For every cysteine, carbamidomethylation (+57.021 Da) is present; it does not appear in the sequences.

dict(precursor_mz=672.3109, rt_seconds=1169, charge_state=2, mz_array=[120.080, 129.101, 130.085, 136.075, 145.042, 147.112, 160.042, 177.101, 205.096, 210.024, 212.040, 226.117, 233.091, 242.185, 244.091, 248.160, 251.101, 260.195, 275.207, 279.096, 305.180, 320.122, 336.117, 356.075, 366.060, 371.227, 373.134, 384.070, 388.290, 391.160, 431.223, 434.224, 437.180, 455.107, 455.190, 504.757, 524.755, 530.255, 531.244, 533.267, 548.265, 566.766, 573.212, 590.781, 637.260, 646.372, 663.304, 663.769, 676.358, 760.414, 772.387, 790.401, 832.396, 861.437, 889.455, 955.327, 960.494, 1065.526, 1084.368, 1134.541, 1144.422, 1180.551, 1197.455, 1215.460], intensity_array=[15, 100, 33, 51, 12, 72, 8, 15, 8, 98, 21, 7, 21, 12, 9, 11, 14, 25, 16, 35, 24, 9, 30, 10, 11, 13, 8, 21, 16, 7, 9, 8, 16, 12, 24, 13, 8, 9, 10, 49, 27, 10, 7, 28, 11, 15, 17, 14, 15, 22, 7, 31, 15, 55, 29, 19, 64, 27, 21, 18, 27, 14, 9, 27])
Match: YN[Deamidated]GFANKNEGTK, probability 0.99
PTMs: deamidation on N2
Chemical formula: C58H86N16O21
Bond coverage: 11 of 11
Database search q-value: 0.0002
Source protein: Beta-lactamase (Fjoh_4788, A5FAH8)
Residues: 96-107
Organism: Flavobacterium johnsoniae
Matched peaks: {"imm(F)": 120.080, "y1-18": 129.101, "y1-17": 130.085, "imm(Y)": 136.075, "y1": 147.112, "GF-28 internal": 177.101, "GF internal": 205.096, "NE internal": 244.091, "y2": 248.160, "a2": 251.101, "b2": 279.096, "y3": 305.180, "N[Deamidated]GF internal": 320.122, "b3": 336.117, "N[Deamidated]GFA internal": 391.160, "y8(2+)": 431.223, "y4": 434.224, "y9(2+)": 504.757, "y10-17(2+)": 524.755, "y5-18": 530.255, "y10(2+)": 533.267, "y5": 548.265, "y11(2+)": 590.781, "precursor-18(2+)": 663.304, "y6": 676.358, "y7-18": 772.387, "y7": 790.401, "y8": 861.437, "y10": 1065.526, "y11": 1180.551}

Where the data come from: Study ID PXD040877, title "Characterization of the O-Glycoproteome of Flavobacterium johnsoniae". In terms of species, the sample is from Flavobacterium johnsoniae UW101. Experimental condition: strain: UW101; material: soluble fraction; extract: SDS-PAGE gel bands, trypsin digest. The protease here was trypsin. The instrument in this experiment was Orbitrap Fusion Lumos.